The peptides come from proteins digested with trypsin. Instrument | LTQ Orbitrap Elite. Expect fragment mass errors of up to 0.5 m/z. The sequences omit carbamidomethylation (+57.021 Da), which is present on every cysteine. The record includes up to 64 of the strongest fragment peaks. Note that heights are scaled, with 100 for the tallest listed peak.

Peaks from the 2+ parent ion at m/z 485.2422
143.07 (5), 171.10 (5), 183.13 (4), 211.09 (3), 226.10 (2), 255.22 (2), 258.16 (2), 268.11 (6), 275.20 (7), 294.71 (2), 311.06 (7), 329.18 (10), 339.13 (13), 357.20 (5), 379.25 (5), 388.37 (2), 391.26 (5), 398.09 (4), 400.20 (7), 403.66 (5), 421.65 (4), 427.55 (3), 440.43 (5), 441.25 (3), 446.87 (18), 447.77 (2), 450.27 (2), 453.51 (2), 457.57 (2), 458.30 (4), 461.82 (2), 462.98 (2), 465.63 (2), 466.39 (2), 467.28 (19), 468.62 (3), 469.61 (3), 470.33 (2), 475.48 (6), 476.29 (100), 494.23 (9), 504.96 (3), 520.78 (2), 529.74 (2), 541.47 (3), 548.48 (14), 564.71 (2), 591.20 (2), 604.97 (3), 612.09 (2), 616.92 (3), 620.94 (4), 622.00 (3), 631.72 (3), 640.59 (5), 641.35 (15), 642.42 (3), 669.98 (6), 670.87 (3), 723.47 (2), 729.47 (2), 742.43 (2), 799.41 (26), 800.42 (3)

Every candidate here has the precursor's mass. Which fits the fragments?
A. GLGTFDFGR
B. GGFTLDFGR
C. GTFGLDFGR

Answer: A

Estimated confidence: secure
Peak labels:
- a2, 143.07
- b2, 171.10
- b4, 329.18
- y3, 379.25
- b5-H2O, 458.30
- y4, 494.23
- y5, 641.35
- y5 13C, 642.42
- y6, 742.43
- y7, 799.41
- y7 13C, 800.42